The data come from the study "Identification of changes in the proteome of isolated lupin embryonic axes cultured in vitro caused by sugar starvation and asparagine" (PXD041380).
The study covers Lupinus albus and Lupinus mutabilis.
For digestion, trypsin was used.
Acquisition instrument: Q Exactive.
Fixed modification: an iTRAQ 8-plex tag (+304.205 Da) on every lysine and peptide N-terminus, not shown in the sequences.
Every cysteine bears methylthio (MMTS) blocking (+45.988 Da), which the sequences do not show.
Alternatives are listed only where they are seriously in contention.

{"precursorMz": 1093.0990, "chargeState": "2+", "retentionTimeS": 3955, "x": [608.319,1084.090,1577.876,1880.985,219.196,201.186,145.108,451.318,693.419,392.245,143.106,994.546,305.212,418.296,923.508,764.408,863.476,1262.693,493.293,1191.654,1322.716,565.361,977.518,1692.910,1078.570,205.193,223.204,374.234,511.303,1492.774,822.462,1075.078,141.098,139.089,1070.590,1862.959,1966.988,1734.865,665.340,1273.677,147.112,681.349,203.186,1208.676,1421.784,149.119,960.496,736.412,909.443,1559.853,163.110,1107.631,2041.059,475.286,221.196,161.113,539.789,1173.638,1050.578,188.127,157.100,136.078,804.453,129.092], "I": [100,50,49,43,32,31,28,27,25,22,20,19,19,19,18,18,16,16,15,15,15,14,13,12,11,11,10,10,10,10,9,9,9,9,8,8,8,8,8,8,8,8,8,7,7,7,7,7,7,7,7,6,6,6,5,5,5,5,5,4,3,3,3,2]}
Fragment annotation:
  305.212 intact tag
  392.245 b1+
  451.318 y1+
  475.286 b2-H2O+
  493.293 b2+
  565.361 y2+
  608.319 b3+
  665.340 b4+
  693.419 y4+
  736.412 a5+
  764.408 b5+
  804.453 y5-H2O+
  822.462 y5+
  863.476 b6+
  923.508 y6+
  960.496 b7-NH3+
  977.518 b7+
  994.546 y7+
  1050.578 a8+
  1078.570 b8+
  1084.090 parent-H2O++
  1107.631 y8+
  1173.638 b9-H2O+
  1191.654 b9+
  1208.676 y9+
  1262.693 b10+
  1322.716 y10+
  1421.784 y11+
  1492.774 b12+
  1559.853 y13-H2O+
  1577.876 y13+
  1692.910 y14+
  1734.865 b15+
Matches: {"STN(+0.98)GVVNTLATEGANK": "near certain"}
PTMs: deamidation on N3
Precursor error: -0.6 ppm
Explained intensity: 62%
Backbone bonds with an ion: 14 of 15
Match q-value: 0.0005
Precursor neutral mass: 2184.183 Da
Order not shown by the fragments: G13-A14